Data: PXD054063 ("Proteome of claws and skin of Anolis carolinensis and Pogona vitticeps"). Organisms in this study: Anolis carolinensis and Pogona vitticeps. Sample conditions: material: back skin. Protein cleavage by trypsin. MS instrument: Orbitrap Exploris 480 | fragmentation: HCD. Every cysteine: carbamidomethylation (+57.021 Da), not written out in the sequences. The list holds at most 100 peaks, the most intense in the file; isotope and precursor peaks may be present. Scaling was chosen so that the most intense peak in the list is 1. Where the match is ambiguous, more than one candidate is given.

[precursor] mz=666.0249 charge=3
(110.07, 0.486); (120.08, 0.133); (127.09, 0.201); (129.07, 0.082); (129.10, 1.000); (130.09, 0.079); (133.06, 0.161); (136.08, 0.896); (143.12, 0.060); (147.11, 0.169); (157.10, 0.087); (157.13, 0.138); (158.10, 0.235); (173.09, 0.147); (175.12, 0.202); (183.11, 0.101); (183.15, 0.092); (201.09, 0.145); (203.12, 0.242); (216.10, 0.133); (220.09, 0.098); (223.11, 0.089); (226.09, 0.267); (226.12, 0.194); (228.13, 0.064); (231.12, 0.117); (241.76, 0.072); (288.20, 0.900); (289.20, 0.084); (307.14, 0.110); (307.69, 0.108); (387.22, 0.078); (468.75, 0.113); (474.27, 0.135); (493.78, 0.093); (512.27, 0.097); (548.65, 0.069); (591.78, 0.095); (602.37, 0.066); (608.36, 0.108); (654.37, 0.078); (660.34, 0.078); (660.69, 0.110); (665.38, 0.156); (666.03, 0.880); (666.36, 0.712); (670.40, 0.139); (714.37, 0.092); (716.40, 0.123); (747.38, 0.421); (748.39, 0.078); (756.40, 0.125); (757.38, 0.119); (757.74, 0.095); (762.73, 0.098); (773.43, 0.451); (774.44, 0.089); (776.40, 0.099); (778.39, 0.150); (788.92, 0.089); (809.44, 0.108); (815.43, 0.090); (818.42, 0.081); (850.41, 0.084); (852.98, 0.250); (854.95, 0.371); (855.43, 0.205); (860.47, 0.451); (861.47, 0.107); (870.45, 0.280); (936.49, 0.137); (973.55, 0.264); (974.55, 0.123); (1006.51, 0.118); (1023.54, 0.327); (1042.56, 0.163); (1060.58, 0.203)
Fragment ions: 175.12 y1+ +R, 288.20 y2+ +L, 474.27 y4+ +AD, 602.37 y5+ +K, 716.40 y6+ +N, 773.43 y7+ +G, 387.22 y7++, 936.49 y8+ +Y, 468.75 y8++, 1023.54 y9+ +S, 512.27 y9++, 216.10 b2+ +SQ, 747.38 b6+, 860.47 b7+ +L, 973.55 b8+ +L, 1060.58 b9+ +S, 854.95 b15++, 756.40 y7-NH3+, 1006.51 y9-NH3+, 1042.56 b9-H2O+, 788.92 b14-NH3++, 660.34 precursor-NH3+++, 666.03 precursor+++, 120.08 imm. F, 136.08 imm. Y, 289.20 y2+ isotope, 666.36 precursor+++ isotope, 748.39 b6+ isotope, 861.47 b7+ isotope, 974.55 b8+ isotope
Peptide matches:
#1 SQFRIDLLSYGNKADLR, probability 99%
Elemental formula: C88H142N26O27
Monoisotopic mass: 1995.0538 Da
Mass error: -0.5 ppm
Explained intensity: 53%
Species: Pogona vitticeps
Order not fixed by the main ion series: S1-Q2, F3-D6, A14-D15